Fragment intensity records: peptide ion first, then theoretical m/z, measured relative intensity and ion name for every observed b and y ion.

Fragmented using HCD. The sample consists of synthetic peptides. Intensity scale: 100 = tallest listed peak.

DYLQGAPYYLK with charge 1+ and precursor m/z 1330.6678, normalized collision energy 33
[683.376, 100] y5
[423.260, 20] y3
[648.299, 15] b6
[811.435, 15] y7
[279.098, 13] b2
[754.413, 11] y6
[577.262, 10] b5
[392.182, 8] b3
[260.197, 7] y2
[520.240, 7] b4
[147.113, 4] y1
[586.324, 4] y4
[1052.578, 4] y9
[939.493, 3] y8
[1215.641, 3] y10
[1071.478, 2] b9

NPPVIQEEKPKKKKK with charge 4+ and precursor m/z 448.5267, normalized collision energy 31
[527.335, 100] y13+++
[692.438, 36] y11++
[147.113, 22] y1
[571.866, 18] y9++
[275.208, 17] y2
[635.896, 17] y10++
[559.686, 12] y14+++
[741.972, 11] y12++
[756.545, 9] y6
[212.103, 8] b2
[378.776, 8] y6++
[408.224, 7] b4
[461.961, 7] y11+++
[507.345, 7] y8++
[442.824, 6] y7++
[494.984, 6] y12+++
[790.498, 4] y13++
[338.566, 2] y8+++

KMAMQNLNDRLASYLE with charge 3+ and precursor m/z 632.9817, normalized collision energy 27
[818.900, 100] b14++
[819.401, 84] y14++
[148.060, 66] y1
[875.442, 56] b15++
[737.369, 41] b13++
[261.145, 25] y2
[693.853, 13] b12++
[658.334, 4] b11++
[601.792, 2] b10++
[704.322, 2] b6
[424.208, 1] y3
[462.220, 1] b4
[590.279, 1] b5
[817.406, 1] b7
[1080.532, 1] y9

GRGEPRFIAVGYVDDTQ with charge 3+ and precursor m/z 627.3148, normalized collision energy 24
[867.434, 100] b16++
[816.910, 90] b15++
[147.076, 72] y1
[701.883, 56] b13++
[652.349, 49] b12++
[759.397, 33] b14++
[248.124, 26] y2
[542.307, 18] b10++
[570.817, 12] b11++
[492.772, 7] b9++
[400.194, 6] b4
[653.348, 6] b6
[478.178, 5] y4
[577.246, 4] y5
[363.151, 3] y3
[457.254, 3] b8++
[249.127, 2] b5++
[797.331, 2] y7

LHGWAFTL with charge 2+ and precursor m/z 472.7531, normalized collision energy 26
[712.357, 100] b6
[233.150, 80] y2
[132.102, 76] y1
[813.404, 48] b7
[565.288, 41] b5
[407.206, 32] b7++
[251.150, 18] b2
[494.251, 9] b4
[356.682, 6] b6++
[308.172, 5] b3
[694.356, 5] y6
[380.218, 2] y3
[831.415, 2] y7

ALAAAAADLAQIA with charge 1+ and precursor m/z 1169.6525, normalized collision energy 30
[655.341, 100] b8
[469.277, 70] b6
[398.240, 64] b5
[768.425, 63] b9
[327.203, 38] b4
[540.314, 37] b7
[839.462, 31] b10
[256.166, 23] b3
[967.521, 11] b11
[185.128, 7] b2
[1080.605, 5] b12

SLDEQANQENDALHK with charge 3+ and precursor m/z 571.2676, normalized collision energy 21
[756.340, 100] y13++
[201.123, 31] b2
[698.826, 11] y12++
[570.276, 10] y10++
[634.305, 8] y11++
[316.150, 6] b3
[534.757, 4] y9++
[284.172, 2] y2
[445.193, 2] b4
[697.363, 2] y6
[147.113, 1] y1
[573.251, 1] b5
[812.882, 1] y14++
[826.405, 1] y7

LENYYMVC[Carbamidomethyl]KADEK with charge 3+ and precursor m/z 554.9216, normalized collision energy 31
[710.815, 100] y11++
[243.134, 82] b2
[980.454, 67] y8
[276.155, 62] y2
[775.337, 57] y12++
[750.345, 56] y6
[849.413, 56] y7
[572.262, 53] y9++
[1143.517, 48] y9
[653.794, 41] y10++
[147.113, 21] y1
[462.219, 21] y4
[490.731, 21] y8++
[590.314, 17] y5
[357.177, 16] b3
[391.182, 11] y3
[425.210, 8] y7++
[375.676, 6] y6++
[520.240, 6] b4
[1306.581, 5] y10